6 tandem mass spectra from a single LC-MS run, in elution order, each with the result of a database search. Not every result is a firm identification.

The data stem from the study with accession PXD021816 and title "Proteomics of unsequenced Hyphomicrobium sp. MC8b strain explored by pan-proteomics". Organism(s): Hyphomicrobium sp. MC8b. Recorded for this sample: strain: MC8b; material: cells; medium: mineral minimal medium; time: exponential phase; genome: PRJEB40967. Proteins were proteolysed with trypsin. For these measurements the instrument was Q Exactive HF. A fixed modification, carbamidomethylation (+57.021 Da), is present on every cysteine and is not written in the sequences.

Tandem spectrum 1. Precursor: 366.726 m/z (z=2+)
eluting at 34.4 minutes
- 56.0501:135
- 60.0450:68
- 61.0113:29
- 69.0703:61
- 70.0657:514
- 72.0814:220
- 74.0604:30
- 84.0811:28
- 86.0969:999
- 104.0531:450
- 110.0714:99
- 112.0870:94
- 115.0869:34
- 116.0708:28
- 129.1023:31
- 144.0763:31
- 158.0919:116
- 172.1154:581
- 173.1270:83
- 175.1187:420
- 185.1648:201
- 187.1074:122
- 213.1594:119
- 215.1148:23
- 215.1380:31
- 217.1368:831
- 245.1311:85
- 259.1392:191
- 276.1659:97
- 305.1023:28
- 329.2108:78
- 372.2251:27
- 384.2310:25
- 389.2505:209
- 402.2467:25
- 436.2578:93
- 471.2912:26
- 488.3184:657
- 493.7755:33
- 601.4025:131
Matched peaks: none
Putative peptide: no reliable match

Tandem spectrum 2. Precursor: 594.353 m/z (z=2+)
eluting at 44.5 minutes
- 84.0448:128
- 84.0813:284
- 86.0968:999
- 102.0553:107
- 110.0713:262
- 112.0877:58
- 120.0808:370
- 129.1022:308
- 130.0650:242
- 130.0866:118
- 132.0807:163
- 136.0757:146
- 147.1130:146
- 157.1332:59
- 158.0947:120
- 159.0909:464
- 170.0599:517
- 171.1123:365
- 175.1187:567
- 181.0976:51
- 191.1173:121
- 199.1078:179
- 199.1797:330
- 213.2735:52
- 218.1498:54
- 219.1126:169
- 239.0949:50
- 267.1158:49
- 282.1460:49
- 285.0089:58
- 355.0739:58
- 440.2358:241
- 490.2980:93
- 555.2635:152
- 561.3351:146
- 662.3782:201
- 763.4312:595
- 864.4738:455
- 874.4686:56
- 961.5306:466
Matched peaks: {"imm L/I": 86.0968, "y7": 763.4312, "y1": 175.1187, "y9": 961.5306, "y8": 864.4738, "internal PT-CO": 171.1123, "a2": 199.1797, "y6": 662.3782, "internal PT": 199.1078, "y5": 561.3351, "y1-NH3": 158.0947, "y4": 490.2980, "imm R-NH3": 112.0877, "internal PT-H2O": 181.0976}
Putative peptide: LLPTTTATTLR (very strong)
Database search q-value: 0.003

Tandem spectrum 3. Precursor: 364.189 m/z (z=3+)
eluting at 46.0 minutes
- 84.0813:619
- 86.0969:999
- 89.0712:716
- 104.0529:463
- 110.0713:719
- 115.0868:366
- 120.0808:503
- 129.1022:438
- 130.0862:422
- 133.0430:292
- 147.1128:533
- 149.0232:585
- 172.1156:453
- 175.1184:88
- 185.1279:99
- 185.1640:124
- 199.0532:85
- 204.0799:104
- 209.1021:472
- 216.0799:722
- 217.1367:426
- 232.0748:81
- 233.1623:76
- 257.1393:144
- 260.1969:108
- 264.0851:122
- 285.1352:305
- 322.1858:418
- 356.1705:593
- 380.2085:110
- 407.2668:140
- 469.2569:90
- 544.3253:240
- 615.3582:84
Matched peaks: {"imm L/I": 86.0969, "imm H": 110.0713, "imm K-NH3": 84.0813, "internal AHF": 356.1705, "y1": 147.1128, "imm F": 120.0808, "imm M": 104.0529, "y1-H2O": 129.1022, "y1-NH3": 130.0862, "internal IAH": 322.1858, "imm C(cam)": 133.0430, "y4": 544.3253, "y3": 407.2668, "y2": 260.1969, "a2": 204.0799, "internal IAHF": 469.2569, "y5": 615.3582, "b2": 232.0748}
Putative peptide: ACMIAHFLK (strong)
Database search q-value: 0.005

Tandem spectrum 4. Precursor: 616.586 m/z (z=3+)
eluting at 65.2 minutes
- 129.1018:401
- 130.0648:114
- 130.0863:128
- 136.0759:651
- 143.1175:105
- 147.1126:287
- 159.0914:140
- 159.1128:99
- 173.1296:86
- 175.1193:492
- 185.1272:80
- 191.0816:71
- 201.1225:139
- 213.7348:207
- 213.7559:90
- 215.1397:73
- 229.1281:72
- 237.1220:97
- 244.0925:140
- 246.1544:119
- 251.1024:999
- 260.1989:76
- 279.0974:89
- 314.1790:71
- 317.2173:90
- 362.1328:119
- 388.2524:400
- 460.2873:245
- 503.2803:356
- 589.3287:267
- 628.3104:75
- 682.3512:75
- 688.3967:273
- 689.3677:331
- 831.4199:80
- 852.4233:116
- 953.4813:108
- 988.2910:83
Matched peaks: none
Putative peptide: no reliable match

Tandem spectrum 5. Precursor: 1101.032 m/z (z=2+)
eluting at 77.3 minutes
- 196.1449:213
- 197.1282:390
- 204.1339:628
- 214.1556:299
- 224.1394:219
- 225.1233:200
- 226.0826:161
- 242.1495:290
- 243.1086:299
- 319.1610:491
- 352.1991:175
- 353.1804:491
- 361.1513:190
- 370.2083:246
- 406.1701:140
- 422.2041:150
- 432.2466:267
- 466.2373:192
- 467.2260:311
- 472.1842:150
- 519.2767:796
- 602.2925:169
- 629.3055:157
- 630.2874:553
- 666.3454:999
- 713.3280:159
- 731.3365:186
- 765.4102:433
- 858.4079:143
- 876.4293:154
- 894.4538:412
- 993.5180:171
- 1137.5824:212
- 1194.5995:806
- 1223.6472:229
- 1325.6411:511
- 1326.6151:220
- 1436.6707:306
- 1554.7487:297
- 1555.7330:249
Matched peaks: {"y6": 666.3454, "y5": 519.2767, "y2": 204.1339, "y3": 319.1610, "y7": 765.4102, "y8": 894.4538, "y4": 432.2466, "internal TQM": 361.1513, "internal QNY": 406.1701}
Putative peptide: NLQNYTQMGGSLEVFSLDGK (strong)
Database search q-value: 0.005

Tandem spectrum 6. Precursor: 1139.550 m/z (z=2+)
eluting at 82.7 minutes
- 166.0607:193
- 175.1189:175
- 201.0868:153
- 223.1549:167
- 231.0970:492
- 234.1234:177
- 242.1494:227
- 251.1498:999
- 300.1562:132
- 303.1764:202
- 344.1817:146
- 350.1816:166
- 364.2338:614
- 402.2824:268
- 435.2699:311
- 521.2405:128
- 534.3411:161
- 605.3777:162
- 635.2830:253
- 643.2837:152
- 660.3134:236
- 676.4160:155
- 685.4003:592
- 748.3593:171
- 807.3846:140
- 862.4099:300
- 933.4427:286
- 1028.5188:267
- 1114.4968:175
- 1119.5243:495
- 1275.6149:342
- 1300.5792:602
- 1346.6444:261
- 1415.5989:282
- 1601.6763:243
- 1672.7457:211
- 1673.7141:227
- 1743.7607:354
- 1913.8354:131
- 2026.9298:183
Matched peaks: none
Putative peptide: unknown